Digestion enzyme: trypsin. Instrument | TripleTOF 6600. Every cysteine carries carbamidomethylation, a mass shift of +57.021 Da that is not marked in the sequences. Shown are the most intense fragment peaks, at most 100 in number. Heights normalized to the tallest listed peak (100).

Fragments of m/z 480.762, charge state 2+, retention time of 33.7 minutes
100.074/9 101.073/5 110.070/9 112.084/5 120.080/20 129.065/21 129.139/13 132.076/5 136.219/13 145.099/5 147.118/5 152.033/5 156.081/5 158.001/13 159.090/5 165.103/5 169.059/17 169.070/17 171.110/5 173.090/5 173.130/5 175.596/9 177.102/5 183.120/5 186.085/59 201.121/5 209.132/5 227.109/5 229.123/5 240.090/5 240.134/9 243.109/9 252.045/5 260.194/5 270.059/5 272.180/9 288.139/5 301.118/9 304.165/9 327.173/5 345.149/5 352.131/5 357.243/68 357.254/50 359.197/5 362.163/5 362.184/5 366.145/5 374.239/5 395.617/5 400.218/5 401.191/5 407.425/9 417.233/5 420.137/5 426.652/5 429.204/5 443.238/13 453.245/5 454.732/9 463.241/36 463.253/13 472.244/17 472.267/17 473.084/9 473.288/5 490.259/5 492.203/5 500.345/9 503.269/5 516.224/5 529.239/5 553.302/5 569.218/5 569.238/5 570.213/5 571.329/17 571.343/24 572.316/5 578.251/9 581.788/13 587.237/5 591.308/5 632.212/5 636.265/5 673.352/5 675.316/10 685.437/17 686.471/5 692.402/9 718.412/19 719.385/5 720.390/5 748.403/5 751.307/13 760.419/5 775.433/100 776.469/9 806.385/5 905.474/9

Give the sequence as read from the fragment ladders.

The neutral mass of the precursor (m/z 480.762, 2+) is 959.509 Da.

The y ladder begins at 19.018 (water plus a proton) and is read from the C-terminus:
y1 147.118: +128.100 = K
y2 260.194: +113.076 = L/I
y3 357.254: +97.060 = P
y4 472.267: +115.013 = D
y5 571.343: +99.076 = V
y6 718.412: +147.069 = F
y7 775.433: +57.021 = G
The gap from the last y ion to the whole peptide (MH+) is 185.08, which corresponds to a gap, perhaps A + N, or G + Q

b series, N-terminal residue first, counted from a proton (1.007):
b2 186.085: +185.078 = a gap, perhaps A + N, or G + Q
b3 243.109: +57.024 = G

That gives {185.078}GFVDPLK; these steps do not settle the rest. Each L may be isoleucine.

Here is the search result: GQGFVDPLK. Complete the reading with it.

Gap 185.078 -> GQ (185.080)
Its calculated mass is 959.508 Da, and the precursor gives 959.509.

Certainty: 99%
Fragment assignments: 775.433: y7; 186.085: b2; 357.254: y3; 571.343: y5; 120.080: imm(F); 718.412: y6; 169.059: b2-NH3; 472.244: precursor-NH3++; 472.267: y4; 443.238: y8-H2O++; 243.109: b3; 304.165: int GFV; 101.073: imm(Q); 147.118: y1; 260.194: y2; 587.237: b6-NH3